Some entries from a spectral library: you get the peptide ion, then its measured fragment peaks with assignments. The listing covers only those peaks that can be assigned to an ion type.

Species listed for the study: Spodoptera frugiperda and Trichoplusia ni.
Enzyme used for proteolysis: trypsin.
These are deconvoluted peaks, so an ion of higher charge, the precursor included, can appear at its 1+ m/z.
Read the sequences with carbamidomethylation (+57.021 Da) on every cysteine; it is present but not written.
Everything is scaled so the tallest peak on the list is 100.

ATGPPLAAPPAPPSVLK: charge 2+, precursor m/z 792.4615
(129.102; 6) y1-H2O;
(147.113; 6) y1;
(155.081; 10) b2-H2O;
(183.149; 4) internal PL-CO;
(211.144; 3) internal PL;
(212.104; 6) b3-H2O;
(252.135; 8) internal GPP;
(260.197; 5) y2;
(266.150; 5) internal APP;
(282.143; 4) internal PPS;
(282.181; 4) internal PLA;
(308.196; 11) internal PPL;
(327.166; 5) b4;
(353.219; 4) internal PLAA;
(363.203; 4) internal PPAP;
(365.218; 6) internal GPPL;
(379.234; 10) internal PPLA;
(381.213; 4) internal PPSV;
(450.273; 9) internal PPLAA;
(494.299; 4) internal PPSVL;
(519.291; 6) b6-H2O;
(537.304; 5) b6;
(543.349; 3) y5;
(590.332; 7) b7-H2O;
(608.341; 4) b7;
(622.393; 4) y6-H2O;
(640.402; 51) y6;
(661.368; 7) b8-H2O;
(679.375; 5) b8;
(711.442; 5) y7;
(808.496; 9) y8;
(887.536; 5) y9-H2O;
(905.545; 100) y9;
(976.582; 21) y10;
(1047.620; 11) y11;
(1257.755; 11) y13;
(1354.808; 14) y14
Confidence: firm

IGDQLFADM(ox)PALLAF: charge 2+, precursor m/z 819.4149
(120.081; 33) Imm-F;
(141.102; 10) internal PA-CO;
(157.134; 14) internal AL-CO;
(166.086; 46) y1;
(169.097; 13) internal PA;
(185.128; 20) internal AL;
(199.181; 8) internal LL-CO;
(227.174; 7) internal LL;
(237.123; 27) y2;
(244.093; 5) internal DQ;
(245.094; 5) internal M(ox)P;
(261.159; 4) internal LF;
(263.070; 8) internal DM(ox);
(282.180; 16) internal PAL;
(286.139; 5) b3;
(298.213; 4) internal ALL;
(301.113; 8) internal GDQ;
(316.132; 3) internal M(ox)PA;
(334.106; 17) internal ADM(ox);
(414.198; 13) b4;
(431.159; 4) internal ADM(ox)P;
(481.175; 10) internal FADM(ox);
(499.288; 4) a5;
(527.281; 11) b5;
(674.348; 16) b6;
(745.388; 8) b7;
(842.398; 5) b8-H2O;
(860.413; 22) b8;
(943.448; 7) b9-CH4SO;
(989.439; 8) b9-H2O;
(990.427; 8) b9-NH3;
(1007.450; 100) b9;
(1111.540; 7) y10;
(1175.539; 20) b11;
(1224.627; 5) y11
Confidence: firm

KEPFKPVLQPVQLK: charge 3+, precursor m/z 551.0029
(120.081; 11) Imm-F;
(129.102; 100) y1-H2O;
(130.086; 7) y1-NH3;
(147.113; 11) y1;
(240.134; 16) b2-H2O;
(241.118; 3) b2-NH3;
(244.165; 3) y4++;
(258.145; 6) b2;
(260.196; 5) y2;
(310.212; 3) internal PVL;
(325.188; 16) internal QPV;
(370.245; 3) y3-H2O;
(371.228; 4) y3-NH3;
(373.223; 7) internal PFK;
(388.254; 4) y3;
(438.268; 8) internal PVLQ;
(584.376; 27) y5;
(695.410; 6) y6-NH3;
(825.522; 5) y7;
(1021.638; 22) y9;
(1149.734; 4) y10
Confidence: firm

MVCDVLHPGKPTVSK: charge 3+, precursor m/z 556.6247
(110.072; 72) Imm-H;
(129.102; 51) y1-H2O;
(130.086; 19) y1-NH3;
(133.043; 14) Imm-C(cam);
(147.113; 34) y1;
(203.121; 100) a2;
(216.134; 13) y2-H2O;
(231.116; 10) b2;
(234.145; 23) y2;
(283.176; 16) internal PGK;
(375.133; 46) internal VCD;
(488.215; 7) internal CDVL;
(513.302; 7) y5-H2O;
(531.315; 28) y5;
(580.348; 10) internal PGKPTV;
(716.434; 6) y7;
(813.483; 70) y8;
(932.533; 9) y9-H2O;
(950.541; 7) y9;
(1437.751; 13) y13
Confidence: firm